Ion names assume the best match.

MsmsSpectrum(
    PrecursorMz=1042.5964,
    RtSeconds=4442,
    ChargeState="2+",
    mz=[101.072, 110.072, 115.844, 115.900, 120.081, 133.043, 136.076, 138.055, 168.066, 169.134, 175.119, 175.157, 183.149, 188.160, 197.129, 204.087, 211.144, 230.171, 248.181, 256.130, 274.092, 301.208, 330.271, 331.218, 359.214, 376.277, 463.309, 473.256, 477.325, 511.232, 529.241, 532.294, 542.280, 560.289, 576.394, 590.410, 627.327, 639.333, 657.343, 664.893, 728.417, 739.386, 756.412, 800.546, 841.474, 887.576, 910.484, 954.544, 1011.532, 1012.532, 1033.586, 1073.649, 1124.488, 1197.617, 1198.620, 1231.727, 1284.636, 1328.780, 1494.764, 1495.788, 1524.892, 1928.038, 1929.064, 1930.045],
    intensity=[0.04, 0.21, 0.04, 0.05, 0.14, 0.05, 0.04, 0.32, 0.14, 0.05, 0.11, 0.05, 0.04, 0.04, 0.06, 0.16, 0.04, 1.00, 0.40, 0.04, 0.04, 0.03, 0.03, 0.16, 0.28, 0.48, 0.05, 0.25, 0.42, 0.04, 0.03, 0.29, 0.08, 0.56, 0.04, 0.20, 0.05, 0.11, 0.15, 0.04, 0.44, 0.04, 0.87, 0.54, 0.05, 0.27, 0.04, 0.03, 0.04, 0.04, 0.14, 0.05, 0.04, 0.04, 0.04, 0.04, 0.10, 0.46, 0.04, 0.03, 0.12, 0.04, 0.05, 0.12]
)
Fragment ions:
y1 376.277
y2 477.325
y3 590.410
y5 800.546
y6 887.576
y7 1073.649
y9 1231.727
y10 1328.780
y10++ 664.893
y12 1524.892
b1 359.214
b2 473.256
b3 560.289
b4 657.343
b5 756.412
b7 910.484
b8 1011.532
b9 1197.617
b10 1284.636
b3-H2O 542.280
b4-H2O 639.333
b5-NH3 739.386
a1 331.218
a3 532.294
a5 728.417
prec-H2O++ 1033.586
PV-CO internal 169.134
PL-CO internal 183.149
PV internal 197.129
PL internal 211.144
PGT internal 256.130
PGTWS internal 529.241
tag ion 230.171
b8 isotope 1012.532
b9 isotope 1198.620
Likeliest peptide: [TMT6plex]-ENSPVPGTWSPLLTK[TMT6plex]
How sure: 99%
Mods: a TMT 6/10/11-plex tag on the N-terminus and a TMT 6/10/11-plex tag on K15; Chemical formula: C90[13C]8H156N20[15N]2O27; Precursor error: +3.0 ppm; Share of listed intensity explained: 75%; Backbone bonds with an ion: 13 of 14; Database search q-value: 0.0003; Protein's organism: Oreochromis niloticus

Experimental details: The material is from Oreochromis niloticus niloticus. Sample details: fraction: 5. Protein cleavage by trypsin. Setup: Q Exactive, HCD.